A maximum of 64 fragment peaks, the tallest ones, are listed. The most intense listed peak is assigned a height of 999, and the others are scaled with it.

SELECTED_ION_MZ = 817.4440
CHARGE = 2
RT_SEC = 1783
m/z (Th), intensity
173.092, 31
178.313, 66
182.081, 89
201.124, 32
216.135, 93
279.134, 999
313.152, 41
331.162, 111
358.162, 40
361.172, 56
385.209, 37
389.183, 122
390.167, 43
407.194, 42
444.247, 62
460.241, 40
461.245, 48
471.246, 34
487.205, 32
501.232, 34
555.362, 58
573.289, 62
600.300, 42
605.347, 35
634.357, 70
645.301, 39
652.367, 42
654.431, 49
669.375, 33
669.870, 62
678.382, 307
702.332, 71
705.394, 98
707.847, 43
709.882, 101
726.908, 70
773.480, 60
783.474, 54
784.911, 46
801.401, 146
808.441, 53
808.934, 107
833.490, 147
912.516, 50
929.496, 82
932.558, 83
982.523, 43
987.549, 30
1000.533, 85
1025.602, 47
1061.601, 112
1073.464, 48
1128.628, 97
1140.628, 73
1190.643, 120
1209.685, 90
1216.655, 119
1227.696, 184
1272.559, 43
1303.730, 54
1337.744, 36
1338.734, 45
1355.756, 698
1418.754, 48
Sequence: SKDLEEVKAKVQPY [very high]
Modifications: none | Precursor error: +0.7 ppm | Share of listed intensity explained: 81% | Backbone bonds with an ion: 12 of 13 | From protein: Apolipoprotein A-I (APOA1, P02647) | Measured neutral mass: 1632.873 Da | Residues whose order the peaks leave open: S1-K2
Ion assignments: y1 at 182.081, b2 at 216.135, y2 at 279.134, b3-H2O at 313.152, b3 at 331.162, int DLE at 358.162, y3-H2O at 389.183, y3-NH3 at 390.167, y3 at 407.194, b4 at 444.247, int LEEV at 471.246, int DLEE at 487.205, b5 at 573.289, b11-H2O++ at 605.347, y5 at 634.357, y11++ at 652.367, b12-H2O++ at 669.375, b12-NH3++ at 669.870, b12++ at 678.382, b6 at 702.332, y6 at 705.394, y12++ at 709.882, b13++ at 726.908, b7 at 801.401, parent-H2O++ at 808.441, parent-NH3++ at 808.934, y7 at 833.490, b8 at 929.496, y8 at 932.558, b9-H2O at 982.523, b9 at 1000.533, y9 at 1061.601, b10 at 1128.628, y10 at 1190.643, b11-H2O at 1209.685, b11 at 1227.696, y11 at 1303.730, b12-H2O at 1337.744, b12-NH3 at 1338.734, b12 at 1355.756, y12 at 1418.754

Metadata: This sample is of Homo sapiens origin. The sample: method: Orbitrap Fusion Lumos, chymotrypsin digest, EThcD. The proteins underwent chymotrypsin digestion. Fragmentation by HCD.